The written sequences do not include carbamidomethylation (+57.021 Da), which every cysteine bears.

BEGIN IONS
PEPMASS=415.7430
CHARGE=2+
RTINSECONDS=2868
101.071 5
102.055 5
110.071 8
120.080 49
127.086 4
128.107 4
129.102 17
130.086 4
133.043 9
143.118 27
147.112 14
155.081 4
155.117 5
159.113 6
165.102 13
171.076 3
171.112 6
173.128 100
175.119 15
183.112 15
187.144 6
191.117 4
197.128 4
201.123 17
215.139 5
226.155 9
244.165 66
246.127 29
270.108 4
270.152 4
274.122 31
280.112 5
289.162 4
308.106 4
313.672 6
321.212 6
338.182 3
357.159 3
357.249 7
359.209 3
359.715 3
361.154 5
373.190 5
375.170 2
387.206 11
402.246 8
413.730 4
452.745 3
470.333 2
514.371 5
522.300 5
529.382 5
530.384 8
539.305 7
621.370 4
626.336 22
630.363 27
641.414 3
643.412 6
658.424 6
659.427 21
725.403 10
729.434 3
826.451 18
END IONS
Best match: TVCLIPK
Assignment confidence: very strong, 99%
Calculated mass: 829.4732 Da | Share of listed intensity explained: 43% | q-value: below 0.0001 | Observed mass: 829.471 Da | Order not shown by the fragments: none
Annotation: 129.10 = y1-H2O, 130.09 = y1-NH3, 133.04 = imm. C(cam), 147.11 = y1, 173.13 = a2, 183.11 = b2-H2O, 201.12 = b2, 226.16 = y2-H2O, 244.17 = y2, 357.25 = y3, 361.15 = b3, 373.19 = int. VCL, 387.21 = int. CLI, 470.33 = y4, 630.36 = y5, 729.43 = y6

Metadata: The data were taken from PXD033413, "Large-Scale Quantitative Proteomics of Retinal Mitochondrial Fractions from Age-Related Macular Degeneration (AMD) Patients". The sample analysed here came from Homo sapiens. Protease used: trypsin. Instrument used: Orbitrap Fusion Lumos.